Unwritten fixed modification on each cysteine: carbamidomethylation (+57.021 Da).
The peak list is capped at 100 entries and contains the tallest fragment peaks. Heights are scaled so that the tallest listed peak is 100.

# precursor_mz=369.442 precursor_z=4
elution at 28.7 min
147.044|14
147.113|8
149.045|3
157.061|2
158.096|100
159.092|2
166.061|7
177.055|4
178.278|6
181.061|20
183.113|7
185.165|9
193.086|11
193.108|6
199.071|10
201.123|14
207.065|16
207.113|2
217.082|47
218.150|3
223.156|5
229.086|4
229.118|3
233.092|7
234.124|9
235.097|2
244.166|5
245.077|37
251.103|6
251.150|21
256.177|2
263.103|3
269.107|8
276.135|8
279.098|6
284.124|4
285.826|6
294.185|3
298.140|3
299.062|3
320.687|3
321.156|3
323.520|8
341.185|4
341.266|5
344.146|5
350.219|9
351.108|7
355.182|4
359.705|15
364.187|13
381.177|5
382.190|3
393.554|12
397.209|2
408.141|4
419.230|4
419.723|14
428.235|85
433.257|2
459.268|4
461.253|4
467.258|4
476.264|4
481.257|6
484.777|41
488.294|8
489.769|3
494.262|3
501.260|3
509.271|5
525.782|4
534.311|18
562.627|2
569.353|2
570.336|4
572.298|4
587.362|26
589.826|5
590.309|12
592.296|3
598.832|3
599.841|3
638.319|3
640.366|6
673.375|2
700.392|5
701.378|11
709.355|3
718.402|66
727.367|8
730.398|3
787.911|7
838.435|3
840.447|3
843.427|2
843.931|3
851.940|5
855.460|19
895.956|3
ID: YDEVLHMVRNAK
Conf.: confident, 99%
Mods: none | Elemental formula: C64H103N19O19S | Theoretical neutral mass: 1473.7398 Da | Explained intensity: 55% | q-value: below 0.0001 | Neutral mass: 1473.739 Da | Residues the ladder does not order: Y1-D2, R9-N10
Peak assignments: 147.113 y1+, 201.123 y2-NH3+, 217.082 internal DE-CO, 218.150 y2+, 223.156 internal LH-CO, 229.118 internal EV, 245.077 internal DE, 251.103 a2+, 251.150 internal LH, 256.177 internal VR, 269.107 internal HM, 279.098 b2+, 285.826 y7+++, 294.185 y5++, 323.520 y8+++, 344.146 internal DEV, 350.219 internal VLH, 359.705 y6++, 382.190 internal LHM, 408.141 b3+, 419.723 y7-NH3++, 428.235 y7++, 476.264 y8-NH3++, 481.257 internal VLHM, 484.777 y8++, 488.294 y4+, 501.260 internal MVRN, 534.311 y9++, 570.336 y5-NH3+, 587.362 y5+, 589.826 y10-H2O++, 598.832 y10++, 701.378 y6-NH3+, 718.402 y6+, 838.435 y7-NH3+, 855.460 y7+

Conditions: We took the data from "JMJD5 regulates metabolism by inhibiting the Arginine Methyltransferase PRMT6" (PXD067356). Species listed for the study: Homo sapiens and Mus musculus. The sample: genotype: JMJD5 catalytically dead mutant. The protein sample was treated with trypsin for digestion. Data were collected with HCD fragmentation on Orbitrap Fusion Lumos.